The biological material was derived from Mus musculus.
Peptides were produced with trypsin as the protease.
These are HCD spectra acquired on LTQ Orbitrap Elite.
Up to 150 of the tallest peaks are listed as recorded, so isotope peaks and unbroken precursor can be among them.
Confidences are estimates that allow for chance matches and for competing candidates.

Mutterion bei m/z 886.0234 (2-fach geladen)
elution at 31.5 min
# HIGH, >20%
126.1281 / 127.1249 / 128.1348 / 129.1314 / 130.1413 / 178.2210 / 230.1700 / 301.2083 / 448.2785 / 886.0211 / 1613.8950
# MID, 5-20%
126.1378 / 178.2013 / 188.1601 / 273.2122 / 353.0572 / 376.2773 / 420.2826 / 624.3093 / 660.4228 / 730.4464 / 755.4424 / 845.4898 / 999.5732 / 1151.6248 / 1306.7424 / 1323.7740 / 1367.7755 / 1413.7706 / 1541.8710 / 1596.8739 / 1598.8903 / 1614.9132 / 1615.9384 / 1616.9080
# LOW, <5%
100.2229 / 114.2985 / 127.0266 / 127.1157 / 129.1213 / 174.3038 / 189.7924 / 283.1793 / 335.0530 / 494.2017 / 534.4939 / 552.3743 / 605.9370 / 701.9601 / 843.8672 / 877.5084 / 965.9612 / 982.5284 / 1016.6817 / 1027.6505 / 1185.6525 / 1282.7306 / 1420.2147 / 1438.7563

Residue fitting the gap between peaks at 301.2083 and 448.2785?
Difference 147.0702, in line with phenylalanine (F) (residue mass 147.0684).

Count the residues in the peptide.
A total of 13 residues.

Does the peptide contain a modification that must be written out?
Yes, as follows: a TMT 6/10/11-plex tag on the N-terminus and a TMT 6/10/11-plex tag on K13.

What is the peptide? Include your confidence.
- (tmt)-AFPARPGGQGNIK(tmt)	near certain, 99%

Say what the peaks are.
tag reporter (126.1281), tag reporter (127.1249), tag reporter (128.1348), tag reporter (129.1314), tag reporter (130.1413), tag ion (230.1700), a1 (273.2122), b1 (301.2083), y1 (376.2773), a2 (420.2826), b2 (448.2785), y4 (660.4228), b5-NH3 (755.4424), precursor-NH3++ (877.5084), precursor++ (886.0211), y8 (999.5732), b10-NH3 (1151.6248), y11-NH3 (1306.7424), y11 (1323.7740)

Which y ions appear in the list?
y1, y4, y8 and y11.

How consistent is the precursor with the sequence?
Taking 886.0226 as the calculated m/z, the error equals +0.9 ppm.